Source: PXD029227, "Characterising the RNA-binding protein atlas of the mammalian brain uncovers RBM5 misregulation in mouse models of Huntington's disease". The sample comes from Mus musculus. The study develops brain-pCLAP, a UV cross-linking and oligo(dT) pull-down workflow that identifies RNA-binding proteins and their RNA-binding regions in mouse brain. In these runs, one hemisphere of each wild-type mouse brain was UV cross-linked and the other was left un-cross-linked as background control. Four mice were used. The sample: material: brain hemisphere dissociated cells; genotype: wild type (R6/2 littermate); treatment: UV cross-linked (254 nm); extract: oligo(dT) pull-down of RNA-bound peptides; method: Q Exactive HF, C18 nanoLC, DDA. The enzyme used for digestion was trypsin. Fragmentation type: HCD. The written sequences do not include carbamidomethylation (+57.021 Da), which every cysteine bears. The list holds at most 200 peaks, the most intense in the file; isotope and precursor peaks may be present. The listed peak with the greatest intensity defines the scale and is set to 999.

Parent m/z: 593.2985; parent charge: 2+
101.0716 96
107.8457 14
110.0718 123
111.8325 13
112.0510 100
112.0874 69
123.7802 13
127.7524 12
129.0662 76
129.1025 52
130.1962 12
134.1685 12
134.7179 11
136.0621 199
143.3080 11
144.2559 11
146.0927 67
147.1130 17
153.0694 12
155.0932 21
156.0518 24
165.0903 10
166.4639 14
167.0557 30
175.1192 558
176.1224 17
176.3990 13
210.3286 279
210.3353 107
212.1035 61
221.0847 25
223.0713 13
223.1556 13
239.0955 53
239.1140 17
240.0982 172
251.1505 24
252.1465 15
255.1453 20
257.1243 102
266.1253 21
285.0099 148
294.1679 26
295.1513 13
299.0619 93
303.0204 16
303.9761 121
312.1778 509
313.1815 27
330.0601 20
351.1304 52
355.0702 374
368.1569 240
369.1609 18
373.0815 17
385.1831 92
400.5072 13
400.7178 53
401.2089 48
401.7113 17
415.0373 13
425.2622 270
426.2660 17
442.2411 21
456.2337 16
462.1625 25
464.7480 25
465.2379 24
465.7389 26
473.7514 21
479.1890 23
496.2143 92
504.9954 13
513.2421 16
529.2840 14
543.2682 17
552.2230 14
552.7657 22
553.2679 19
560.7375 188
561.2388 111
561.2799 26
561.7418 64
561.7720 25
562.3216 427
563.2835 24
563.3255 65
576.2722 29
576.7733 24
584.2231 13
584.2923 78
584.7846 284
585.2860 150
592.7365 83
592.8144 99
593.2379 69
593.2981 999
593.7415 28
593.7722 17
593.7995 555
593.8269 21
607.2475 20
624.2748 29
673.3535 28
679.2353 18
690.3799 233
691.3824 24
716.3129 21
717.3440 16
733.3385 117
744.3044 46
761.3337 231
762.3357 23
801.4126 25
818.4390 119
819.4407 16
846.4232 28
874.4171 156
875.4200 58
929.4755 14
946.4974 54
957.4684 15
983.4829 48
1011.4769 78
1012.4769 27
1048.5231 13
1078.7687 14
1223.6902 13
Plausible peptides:
#1 (pyro)-QQQQQHLHR, 99%
Modified residues: cyclisation to pyroglutamate on the N-terminus
Elemental formula: C49H76N20O15
Calculated monoisotopic mass: 1184.5799 Da
Mass error: +2.1 ppm
Matched intensity: 67%
Cleavages seen: 7 of 8
Species: Mus musculus
Neutral mass: 1184.582 Da
Peak identities:
- immonium Q, 101.0716
- immonium H, 110.0718
- immonium R-NH3, 112.0874
- y1, 175.1192
- y1 isotope, 176.1224
- a2, 212.1035
- b2-NH3, 223.0713
- internal HL-CO, 223.1556
- b2, 240.0982
- internal HL, 251.1505
- internal QQ, 257.1243
- internal QH, 266.1253
- y2-H2O, 294.1679
- y2-NH3, 295.1513
- y2, 312.1778
- y2 isotope, 313.1815
- b3-NH3, 351.1304
- b3, 368.1569
- b3 isotope, 369.1609
- internal QQQ, 385.1831
- y6-NH3²⁺, 401.2089
- y6-NH3²⁺ isotope, 401.7113
- y3, 425.2622
- y3 isotope, 426.2660
- y7-NH3²⁺, 465.2379
- y7-NH3²⁺ isotope, 465.7389
- y7²⁺, 473.7514
- b4-NH3, 479.1890
- b4, 496.2143
- internal QQQQ, 513.2421
- y4, 562.3216
- y4 isotope, 563.3255
- precursor-H2O²⁺, 584.2923
- precursor-NH3²⁺, 584.7846
- precursor-NH3²⁺ isotope, 585.2860
- precursor²⁺, 593.2981
- precursor²⁺ isotope, 593.7995
- b5-NH3, 607.2475
- b5, 624.2748
- y5-NH3, 673.3535
- y5, 690.3799
- y5 isotope, 691.3824
- a6, 733.3385
- b6-NH3, 744.3044
- b6, 761.3337
- b6 isotope, 762.3357
- y6-NH3, 801.4126
- y6, 818.4390
- y6 isotope, 819.4407
- a7, 846.4232
- b7, 874.4171
- b7 isotope, 875.4200
- y7-NH3, 929.4755
- y7, 946.4974
- a8, 983.4829
- b8, 1011.4769
- b8 isotope, 1012.4769